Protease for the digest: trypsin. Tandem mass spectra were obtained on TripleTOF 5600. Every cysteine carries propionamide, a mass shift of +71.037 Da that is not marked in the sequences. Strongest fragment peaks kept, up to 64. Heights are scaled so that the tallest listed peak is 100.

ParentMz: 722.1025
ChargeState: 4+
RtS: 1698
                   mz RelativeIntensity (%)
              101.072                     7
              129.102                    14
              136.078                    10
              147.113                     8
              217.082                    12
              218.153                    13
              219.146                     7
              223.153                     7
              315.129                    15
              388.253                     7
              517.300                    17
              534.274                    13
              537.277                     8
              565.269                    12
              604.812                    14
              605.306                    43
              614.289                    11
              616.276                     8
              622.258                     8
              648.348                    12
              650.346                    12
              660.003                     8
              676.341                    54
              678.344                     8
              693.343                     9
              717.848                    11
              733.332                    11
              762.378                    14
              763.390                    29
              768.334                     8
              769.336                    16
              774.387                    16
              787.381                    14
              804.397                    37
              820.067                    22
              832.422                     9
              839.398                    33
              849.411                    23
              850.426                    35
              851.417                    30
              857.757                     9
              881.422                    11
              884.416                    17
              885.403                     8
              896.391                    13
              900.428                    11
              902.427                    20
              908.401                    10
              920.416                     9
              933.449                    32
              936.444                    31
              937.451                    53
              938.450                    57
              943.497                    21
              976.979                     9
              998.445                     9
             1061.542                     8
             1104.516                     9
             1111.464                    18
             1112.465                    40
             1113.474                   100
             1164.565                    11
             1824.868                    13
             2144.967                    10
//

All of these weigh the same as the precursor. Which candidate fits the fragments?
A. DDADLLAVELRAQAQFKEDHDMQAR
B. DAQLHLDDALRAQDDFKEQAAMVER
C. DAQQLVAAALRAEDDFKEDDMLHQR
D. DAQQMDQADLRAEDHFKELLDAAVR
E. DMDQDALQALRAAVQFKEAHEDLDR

B - DAQLHLDDALRAQDDFKEQAAMVER. b and y ions matched to peaks: 0 for A, 20 for B, 3 for C, 3 for D and 0 for E.

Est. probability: 0.99
Peak identities:
| m/z | ion |
|---|---|
| 534.274 | y4 |
| 605.306 | y5 |
| 676.341 | y6 |
| 804.397 | y7 |
| 933.449 | y8 |
| 1061.542 | y9 |
| 604.812 | y10^2 |
| 660.003 | y17^3 |
| 1104.516 | y19^2 |
| 774.387 | y20^3 |
| 820.067 | y21^3 |
| 857.757 | y22^3 |
| 900.428 | y23^3 |
| 693.343 | y24^4 |
| 315.129 | b3 |
| 565.269 | b5 |
| 678.344 | b6 |
| 908.401 | b8 |
| 839.398 | b15^2 |
| 1824.868 | b16 |
| 976.979 | b17^2 |
| 787.381 | y7-NH3 |
| 537.277 | a5 |
| 717.848 | prec-NH3^4 |
| 101.072 | immonium Q |
Probably mixed in: SEYKMEIDDLSSNMEAVAK, charge 3, m/z 720.67; its peaks: y1 147.113, b2 217.082, y4 388.253, y5 517.300, y7 762.378, y8 849.411, y9 936.444, b9 1111.464